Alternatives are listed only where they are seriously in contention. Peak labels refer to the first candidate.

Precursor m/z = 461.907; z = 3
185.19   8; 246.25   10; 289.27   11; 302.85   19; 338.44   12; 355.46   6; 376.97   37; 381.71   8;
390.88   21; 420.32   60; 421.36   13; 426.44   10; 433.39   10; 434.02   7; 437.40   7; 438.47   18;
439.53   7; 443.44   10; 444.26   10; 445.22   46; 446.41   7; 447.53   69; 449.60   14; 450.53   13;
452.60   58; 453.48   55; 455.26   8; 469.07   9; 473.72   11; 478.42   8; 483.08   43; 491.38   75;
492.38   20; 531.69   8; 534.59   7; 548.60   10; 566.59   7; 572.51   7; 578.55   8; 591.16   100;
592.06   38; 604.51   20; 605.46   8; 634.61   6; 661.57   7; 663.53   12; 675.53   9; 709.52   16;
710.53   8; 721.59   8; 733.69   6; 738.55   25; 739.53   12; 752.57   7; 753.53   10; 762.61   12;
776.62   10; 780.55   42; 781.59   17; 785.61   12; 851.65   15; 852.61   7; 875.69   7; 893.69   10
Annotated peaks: [(289.27, "y2"), (420.32, "y3"), (491.38, "y4"), (246.25, "y4^2"), (604.51, "y5"), (302.85, "y5^2"), (675.53, "y6"), (338.44, "y6^2"), (444.26, "y8^2"), (709.52, "b6"), (355.46, "b6^2"), (780.55, "b7"), (390.88, "b7^2"), (893.69, "b8"), (447.53, "b8^2"), (483.08, "b9^2"), (548.60, "b10^2"), (875.69, "b8-H2O"), (438.47, "b8-H2O^2"), (421.36, "y3+i"), (492.38, "y4+i"), (710.53, "b6+i"), (781.59, "b7+i")]
Best candidate: ETHEVIAIAMNR
Estimated probability: 99%
Alternatives: none found
PTMs: none
Molecular formula: C58H98N18O19S
Matched intensity: 44%

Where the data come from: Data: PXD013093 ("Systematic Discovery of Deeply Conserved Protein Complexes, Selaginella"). Taxonomy: Selaginella moellendorffii. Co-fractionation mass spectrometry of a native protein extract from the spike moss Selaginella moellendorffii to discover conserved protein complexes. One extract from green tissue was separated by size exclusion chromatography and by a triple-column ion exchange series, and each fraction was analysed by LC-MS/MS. Recorded for this sample: run type: fraction series; material: green tissue; extract: native protein extract, size exclusion chromatography; fraction: SEC fraction 20. For digestion, trypsin was used. The instrument in this experiment was Orbitrap Fusion Lumos. MS2 resolution: low (0.5 m/z tolerance).